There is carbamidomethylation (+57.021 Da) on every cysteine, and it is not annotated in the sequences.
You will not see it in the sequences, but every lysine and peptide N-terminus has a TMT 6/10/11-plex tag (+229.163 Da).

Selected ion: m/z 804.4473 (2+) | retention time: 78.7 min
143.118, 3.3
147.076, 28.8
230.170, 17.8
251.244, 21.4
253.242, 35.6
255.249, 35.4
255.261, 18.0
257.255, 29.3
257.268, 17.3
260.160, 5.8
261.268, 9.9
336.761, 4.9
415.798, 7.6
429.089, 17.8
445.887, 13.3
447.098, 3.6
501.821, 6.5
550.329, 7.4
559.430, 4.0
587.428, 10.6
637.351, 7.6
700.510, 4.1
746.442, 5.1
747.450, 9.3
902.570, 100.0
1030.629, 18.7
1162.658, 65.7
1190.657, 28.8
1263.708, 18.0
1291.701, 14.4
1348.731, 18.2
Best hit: KLSDQCTGLQ
Reliability: 0.99
Mods: only the fixed ones | Formula: C62[13C]8H120N16[15N]2O22S | Theoretical neutral mass: 1606.8754 Da | Precursor error: +2.9 ppm | Share of listed intensity explained: 58% | Cleavages seen: 8 of 9 | Source protein: Tubulin alpha chain (A0A3Q2E6D1) | Measured neutral mass: 1606.880 Da | Peptide ends: one end was not made by the enzyme | Residues the ladder does not order: S3-D4
Fragment annotation: y1 (147.076) | tag ion (230.170) | y2 (260.160) | a1 (559.430) | b1 (587.428) | b7-18(2+) (637.351) | b2 (700.510) | b4 (902.570) | b5 (1030.629) | a6 (1162.658) | b6 (1190.657) | a7 (1263.708) | b7 (1291.701) | b8 (1348.731)

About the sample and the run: Source species: Cyprinodon variegatus. Sample details: run type: fraction series; material: liver; sex: male; TMT mix: 5 ethinyl estradiol 100 ng/L pools and 5 solvent control (DMSO) pools; time: 7 days exposure. Digestion of the proteins employed trypsin. The peptides were measured on LTQ Orbitrap Elite.